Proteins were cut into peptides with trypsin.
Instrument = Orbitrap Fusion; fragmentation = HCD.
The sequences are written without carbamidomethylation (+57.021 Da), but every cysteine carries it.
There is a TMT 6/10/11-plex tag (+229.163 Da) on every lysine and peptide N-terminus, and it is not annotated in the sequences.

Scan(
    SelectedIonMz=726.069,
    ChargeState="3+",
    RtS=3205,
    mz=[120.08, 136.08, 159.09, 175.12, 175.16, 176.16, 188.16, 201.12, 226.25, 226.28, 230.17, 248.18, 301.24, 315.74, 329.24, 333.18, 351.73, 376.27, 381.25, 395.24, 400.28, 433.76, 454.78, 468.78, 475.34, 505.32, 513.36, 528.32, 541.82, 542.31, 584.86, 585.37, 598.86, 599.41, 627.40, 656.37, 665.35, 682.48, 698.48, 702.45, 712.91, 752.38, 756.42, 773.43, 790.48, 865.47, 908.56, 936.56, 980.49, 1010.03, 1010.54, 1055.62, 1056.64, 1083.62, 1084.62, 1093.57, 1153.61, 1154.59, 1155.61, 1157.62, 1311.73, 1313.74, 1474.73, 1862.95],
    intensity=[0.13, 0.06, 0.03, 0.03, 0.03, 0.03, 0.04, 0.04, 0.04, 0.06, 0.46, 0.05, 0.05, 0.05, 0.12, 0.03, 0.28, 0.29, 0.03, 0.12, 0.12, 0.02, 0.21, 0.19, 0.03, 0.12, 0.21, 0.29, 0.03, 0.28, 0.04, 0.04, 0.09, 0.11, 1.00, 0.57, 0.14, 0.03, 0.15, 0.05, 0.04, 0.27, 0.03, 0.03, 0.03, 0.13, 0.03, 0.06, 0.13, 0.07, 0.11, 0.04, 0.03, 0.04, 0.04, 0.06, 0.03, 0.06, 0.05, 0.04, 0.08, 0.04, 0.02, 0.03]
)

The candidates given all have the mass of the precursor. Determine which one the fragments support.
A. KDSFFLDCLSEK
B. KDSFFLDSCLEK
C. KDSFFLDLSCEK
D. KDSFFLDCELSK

C, that is, KDSFFLDLSCEK.

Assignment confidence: 99%
Peaks accounted for:
- 120.08: immonium F
- 201.12: internal LS
- 230.17: intact tag
- 333.18: y3 2+
- 351.73: b2 2+
- 376.27: y1
- 395.24: b3 2+
- 468.78: b4 2+
- 505.32: y2
- 542.31: b5 2+
- 598.86: b6 2+
- 656.37: b7 2+
- 665.35: y3
- 702.45: b2
- 712.91: b8 2+
- 752.38: y4
- 756.42: b9 2+
- 865.47: y5
- 908.56: a4
- 936.56: b4
- 980.49: y6
- 1083.62: b5
- 1084.62: b5 isotope
- 1093.57: y7
- 1311.73: b7
- 1474.73: y10